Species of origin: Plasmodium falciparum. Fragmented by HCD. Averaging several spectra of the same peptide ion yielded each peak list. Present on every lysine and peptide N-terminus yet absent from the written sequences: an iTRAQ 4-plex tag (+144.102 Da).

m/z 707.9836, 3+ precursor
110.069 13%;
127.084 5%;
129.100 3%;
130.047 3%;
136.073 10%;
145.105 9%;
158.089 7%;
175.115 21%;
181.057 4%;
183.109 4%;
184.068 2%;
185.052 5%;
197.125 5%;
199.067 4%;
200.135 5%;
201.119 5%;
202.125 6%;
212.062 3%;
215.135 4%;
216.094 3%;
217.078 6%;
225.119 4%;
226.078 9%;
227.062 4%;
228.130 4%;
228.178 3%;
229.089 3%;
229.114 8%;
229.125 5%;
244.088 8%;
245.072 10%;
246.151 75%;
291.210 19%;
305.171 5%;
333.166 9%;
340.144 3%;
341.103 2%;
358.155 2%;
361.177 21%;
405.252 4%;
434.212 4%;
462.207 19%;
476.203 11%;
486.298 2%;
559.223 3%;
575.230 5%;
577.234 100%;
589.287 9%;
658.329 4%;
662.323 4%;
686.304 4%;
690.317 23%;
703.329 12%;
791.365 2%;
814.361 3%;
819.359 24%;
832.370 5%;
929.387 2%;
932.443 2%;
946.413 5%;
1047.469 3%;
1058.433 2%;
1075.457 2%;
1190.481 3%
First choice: GMEDIELDENENLDDAR (confident)
Modified residues: only the fixed ones
Formula: C82[13C]3H136N23[15N]O37S
Calculated monoisotopic mass: 2120.9290 Da
Backbone bonds with an ion: 16 of 16
Order not fixed by the main ion series: none
Peak annotations: 145.11 cleaved tag; 158.09 y1-NH3; 175.12 y1; 200.14 internal NL-CO; 201.12 internal DI-CO; 202.13 b1; 216.09 internal EN-CO; 217.08 internal ED-CO; 226.08 internal EN-H2O; 227.06 internal ED-H2O; 228.13 internal NL; 229.11 internal DI; 229.13 y2-NH3; 244.09 internal EN; 245.07 internal ED; 246.15 y2; 305.17 a2; 333.17 b2; 340.14 internal EDI-H2O; 358.16 internal EDI; 361.18 y3; 434.21 a3; 462.21 b3; 476.20 y4; 559.22 b4-H2O; 577.23 b4; 589.29 y5; 662.32 a5; 686.30 y6-NH3; 690.32 b5; 703.33 y6; 791.37 a6; 814.36 y7-H2O; 819.36 b6; 832.37 y7; 929.39 y8-NH3; 932.44 b7; 946.41 y8; 1047.47 b8; 1058.43 y9-NH3; 1075.46 y9; 1190.48 y10